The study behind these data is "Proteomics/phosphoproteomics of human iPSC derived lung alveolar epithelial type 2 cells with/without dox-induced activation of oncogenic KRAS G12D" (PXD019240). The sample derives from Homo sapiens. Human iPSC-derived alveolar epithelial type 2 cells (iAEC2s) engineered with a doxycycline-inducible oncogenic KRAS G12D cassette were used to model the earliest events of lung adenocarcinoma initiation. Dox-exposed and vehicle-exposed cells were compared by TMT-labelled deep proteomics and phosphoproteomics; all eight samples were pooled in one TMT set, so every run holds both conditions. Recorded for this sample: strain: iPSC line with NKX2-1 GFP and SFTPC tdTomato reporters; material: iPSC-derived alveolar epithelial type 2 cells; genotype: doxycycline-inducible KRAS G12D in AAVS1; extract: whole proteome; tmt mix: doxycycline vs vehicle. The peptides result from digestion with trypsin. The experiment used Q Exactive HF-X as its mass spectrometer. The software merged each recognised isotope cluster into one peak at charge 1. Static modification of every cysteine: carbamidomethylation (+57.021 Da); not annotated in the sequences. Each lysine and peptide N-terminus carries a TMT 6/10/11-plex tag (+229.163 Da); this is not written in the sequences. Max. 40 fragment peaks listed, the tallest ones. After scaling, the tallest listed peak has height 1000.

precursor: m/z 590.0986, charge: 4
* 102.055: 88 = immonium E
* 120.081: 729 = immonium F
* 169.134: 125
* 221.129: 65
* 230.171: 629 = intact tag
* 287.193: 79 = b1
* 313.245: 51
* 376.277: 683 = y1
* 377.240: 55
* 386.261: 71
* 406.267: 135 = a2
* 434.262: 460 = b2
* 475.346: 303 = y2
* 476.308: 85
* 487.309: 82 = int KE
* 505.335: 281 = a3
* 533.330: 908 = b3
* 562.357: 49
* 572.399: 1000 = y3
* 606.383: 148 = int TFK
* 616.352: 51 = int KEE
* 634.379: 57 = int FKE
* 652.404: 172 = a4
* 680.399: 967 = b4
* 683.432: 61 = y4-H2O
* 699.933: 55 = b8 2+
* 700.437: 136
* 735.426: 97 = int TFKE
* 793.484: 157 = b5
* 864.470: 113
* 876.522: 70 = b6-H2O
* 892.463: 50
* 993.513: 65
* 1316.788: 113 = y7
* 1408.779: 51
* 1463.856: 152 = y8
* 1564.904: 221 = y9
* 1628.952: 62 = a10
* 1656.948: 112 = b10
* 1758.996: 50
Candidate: GFVFITFKEEEPVK
Certainty: 0.99
PTMs: only the fixed ones | Formula: C105[13C]12H180N19[15N]3O28 | Monoisotopic mass: 2356.3651 Da | Matched intensity: 89% | Bonds covered: 12 of 13 | Source protein: Heterogeneous nuclear ribonucleoprotein A/B (HNRNPAB, Q99729) | Protein positions: 196-209